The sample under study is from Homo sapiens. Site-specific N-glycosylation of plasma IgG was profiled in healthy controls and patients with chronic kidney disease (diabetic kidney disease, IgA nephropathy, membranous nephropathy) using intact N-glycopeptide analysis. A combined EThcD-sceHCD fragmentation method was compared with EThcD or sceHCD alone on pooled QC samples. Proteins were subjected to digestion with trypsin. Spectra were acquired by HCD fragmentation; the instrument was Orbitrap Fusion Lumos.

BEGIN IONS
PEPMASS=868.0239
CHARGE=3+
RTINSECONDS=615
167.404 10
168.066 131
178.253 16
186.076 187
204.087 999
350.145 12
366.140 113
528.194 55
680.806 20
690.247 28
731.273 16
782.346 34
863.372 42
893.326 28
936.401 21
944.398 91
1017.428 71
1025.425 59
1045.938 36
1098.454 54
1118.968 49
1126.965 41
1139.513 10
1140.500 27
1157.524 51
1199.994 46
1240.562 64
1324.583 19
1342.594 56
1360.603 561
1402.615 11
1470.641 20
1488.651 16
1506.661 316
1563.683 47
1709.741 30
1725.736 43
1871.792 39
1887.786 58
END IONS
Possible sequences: unidentified
Precursor neutral mass: 2601.050 Da